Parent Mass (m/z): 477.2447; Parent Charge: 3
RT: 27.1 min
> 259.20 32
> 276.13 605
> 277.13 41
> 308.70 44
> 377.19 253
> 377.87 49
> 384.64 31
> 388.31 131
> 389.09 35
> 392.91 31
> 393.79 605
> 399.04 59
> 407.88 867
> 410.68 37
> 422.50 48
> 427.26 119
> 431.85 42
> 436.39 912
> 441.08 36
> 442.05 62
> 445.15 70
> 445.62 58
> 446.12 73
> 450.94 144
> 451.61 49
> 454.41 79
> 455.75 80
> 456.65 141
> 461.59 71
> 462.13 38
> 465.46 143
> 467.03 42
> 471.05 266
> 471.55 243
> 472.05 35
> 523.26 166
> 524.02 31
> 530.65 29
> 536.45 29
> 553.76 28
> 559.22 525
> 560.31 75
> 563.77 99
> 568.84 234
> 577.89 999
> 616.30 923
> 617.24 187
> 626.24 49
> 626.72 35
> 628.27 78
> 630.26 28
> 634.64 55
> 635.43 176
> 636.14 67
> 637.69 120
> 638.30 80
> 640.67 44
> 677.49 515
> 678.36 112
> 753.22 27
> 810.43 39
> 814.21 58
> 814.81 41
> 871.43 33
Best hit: [TMTpro]-MSPGHGPGETR (99%)
Molecular formula: C53[13C]7H97N17[15N]2O19S
Calculated mass: 1428.7104 Da
Mass error: +1.3 ppm
Matched intensity: 67%
Cleavages seen: 8 of 10
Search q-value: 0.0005
Organism: Mus musculus
Ions assigned:
> 259.20 32 [unknown]
> 276.13 605 [y2]
> 277.13 41 [unknown]
> 308.70 44 [y6^2]
> 377.19 253 [y7^2]
> 377.87 49 [unknown]
> 384.64 31 [unknown]
> 388.31 131 [unknown]
> 389.09 35 [unknown]
> 392.91 31 [unknown]
> 393.79 605 [unknown]
> 399.04 59 [unknown]
> 407.88 867 [b5^2]
> 410.68 37 [unknown]
> 422.50 48 [unknown]
> 427.26 119 [b6-18^2]
> 431.85 42 [unknown]
> 436.39 912 [b6^2]
> 441.08 36 [unknown]
> 442.05 62 [unknown]
> 445.15 70 [unknown]
> 445.62 58 [unknown]
> 446.12 73 [unknown]
> 450.94 144 [unknown]
> 451.61 49 [unknown]
> 454.41 79 [unknown]
> 455.75 80 [unknown]
> 456.65 141 [unknown]
> 461.59 71 [unknown]
> 462.13 38 [y4]
> 465.46 143 [unknown]
> 467.03 42 [unknown]
> 471.05 266 [unknown]
> 471.55 243 [parent-18^3]
> 472.05 35 [unknown]
> 523.26 166 [b2]
> 524.02 31 [unknown]
> 530.65 29 [unknown]
> 536.45 29 [unknown]
> 553.76 28 [unknown]
> 559.22 525 [y5]
> 560.31 75 [y5 M+1]
> 563.77 99 [unknown]
> 568.84 234 [b9-18^2]
> 577.89 999 [b9^2]
> 616.30 923 [y6]
> 617.24 187 [y6 M+1]
> 626.24 49 [unknown]
> 626.72 35 [unknown]
> 628.27 78 [b10^2]
> 630.26 28 [unknown]
> 634.64 55 [unknown]
> 635.43 176 [unknown]
> 636.14 67 [unknown]
> 637.69 120 [unknown]
> 638.30 80 [unknown]
> 640.67 44 [unknown]
> 677.49 515 [b4]
> 678.36 112 [b4 M+1]
> 753.22 27 [unknown]
> 810.43 39 [y8]
> 814.21 58 [unknown]
> 814.81 41 [unknown]
> 871.43 33 [b6]

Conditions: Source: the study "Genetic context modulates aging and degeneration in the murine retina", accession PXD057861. organism=Mus musculus. Digestion of the proteins employed trypsin. Fragmentation was carried out by CID, with Orbitrap Eclipse as the instrument. MS2 resolution: low (0.5 m/z tolerance).